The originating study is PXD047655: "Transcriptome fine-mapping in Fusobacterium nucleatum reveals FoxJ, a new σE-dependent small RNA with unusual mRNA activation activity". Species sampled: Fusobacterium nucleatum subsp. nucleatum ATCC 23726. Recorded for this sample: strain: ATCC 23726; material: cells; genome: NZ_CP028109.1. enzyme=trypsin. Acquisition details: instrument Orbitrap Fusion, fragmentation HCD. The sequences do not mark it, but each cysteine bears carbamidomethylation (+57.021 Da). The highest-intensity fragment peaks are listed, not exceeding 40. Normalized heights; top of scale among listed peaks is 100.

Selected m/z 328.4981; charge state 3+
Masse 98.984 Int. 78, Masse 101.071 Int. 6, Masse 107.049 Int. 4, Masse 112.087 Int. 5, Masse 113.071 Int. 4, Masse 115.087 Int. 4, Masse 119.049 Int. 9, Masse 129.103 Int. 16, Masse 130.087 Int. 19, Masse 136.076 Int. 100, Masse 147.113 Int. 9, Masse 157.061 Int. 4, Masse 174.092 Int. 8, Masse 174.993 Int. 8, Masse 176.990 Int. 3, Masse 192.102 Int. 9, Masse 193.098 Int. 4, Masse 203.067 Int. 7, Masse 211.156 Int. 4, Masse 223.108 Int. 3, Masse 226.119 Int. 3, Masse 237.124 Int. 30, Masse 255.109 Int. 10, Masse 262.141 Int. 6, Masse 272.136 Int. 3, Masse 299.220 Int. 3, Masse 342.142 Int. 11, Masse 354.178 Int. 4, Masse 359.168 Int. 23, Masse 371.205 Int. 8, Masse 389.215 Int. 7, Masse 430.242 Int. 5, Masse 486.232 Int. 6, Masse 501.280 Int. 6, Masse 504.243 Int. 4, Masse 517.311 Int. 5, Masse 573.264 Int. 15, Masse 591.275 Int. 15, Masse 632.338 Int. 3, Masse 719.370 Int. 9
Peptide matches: {"TYSDRVDK": "very strong, 99%"}
Mods: none; Calculated mass: 982.4720 Da; Bonds covered: 5 of 7; Observed mass: 982.472 Da
Fragment matches: imm R-17 (112.087) | y1-18 (129.103) | y1-17 (130.087) | imm Y (136.076) | y1 (147.113) | a2 (237.124) | y2 (262.141) | int SDR (359.168) | int DRV (371.205) | int DRVD (486.232) | y4 (517.311) | y5 (632.338) | y6 (719.370)